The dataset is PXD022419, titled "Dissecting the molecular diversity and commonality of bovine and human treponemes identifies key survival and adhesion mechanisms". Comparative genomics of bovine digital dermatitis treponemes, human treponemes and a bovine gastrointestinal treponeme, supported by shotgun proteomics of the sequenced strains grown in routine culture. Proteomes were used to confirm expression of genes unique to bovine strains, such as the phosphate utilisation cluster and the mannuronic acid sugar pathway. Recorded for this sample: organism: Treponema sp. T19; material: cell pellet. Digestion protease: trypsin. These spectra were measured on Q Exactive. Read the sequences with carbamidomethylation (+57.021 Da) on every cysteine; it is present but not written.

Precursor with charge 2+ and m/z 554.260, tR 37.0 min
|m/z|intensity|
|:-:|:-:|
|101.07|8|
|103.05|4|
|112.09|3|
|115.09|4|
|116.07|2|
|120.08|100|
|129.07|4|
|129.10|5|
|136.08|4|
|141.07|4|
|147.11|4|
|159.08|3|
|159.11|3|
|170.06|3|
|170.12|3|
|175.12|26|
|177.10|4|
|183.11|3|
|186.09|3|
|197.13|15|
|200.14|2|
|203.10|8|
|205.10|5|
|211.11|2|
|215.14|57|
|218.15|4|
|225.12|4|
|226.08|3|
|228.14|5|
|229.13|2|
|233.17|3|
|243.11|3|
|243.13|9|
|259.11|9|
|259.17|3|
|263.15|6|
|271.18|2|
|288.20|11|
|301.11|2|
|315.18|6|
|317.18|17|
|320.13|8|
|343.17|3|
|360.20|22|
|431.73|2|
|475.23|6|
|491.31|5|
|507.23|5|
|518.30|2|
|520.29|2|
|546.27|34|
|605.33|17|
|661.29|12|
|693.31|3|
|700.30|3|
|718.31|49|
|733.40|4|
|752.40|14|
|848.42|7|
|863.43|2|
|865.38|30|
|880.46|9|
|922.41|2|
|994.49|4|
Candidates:
  ELFGDADNAR [99%]
PTMs: none
Monoisotopic mass: 1106.4993 Da
Backbone bonds with an ion: 7 of 9
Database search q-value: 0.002
Protein: ABC transmembrane type-1 domain-containing protein (HMPREF9195_00151, A0AA87NP25)
Position in protein: 58-67
Neutral mass: 1106.505 Da
Marked peaks:
y1	175.12
y3	360.20
y4	475.23
y5	546.27
y6	661.29
y7	718.31
y8	865.38
b2	243.13
y2-NH3	229.13
y3-NH3	343.17
y7-H2O	700.30
b2-H2O	225.12
a2	215.14
int. FG-CO	177.10
int. NA	186.09
int. FG	205.10
int. ADN	301.11
int. FGD	320.13
imm R-NH3	112.09
imm F	120.08
Probably mixed in: INQFSTEIR [z=2] - b2 228.14, y2 288.20, y4 518.30, y5 605.33, y6 752.40, y7 880.46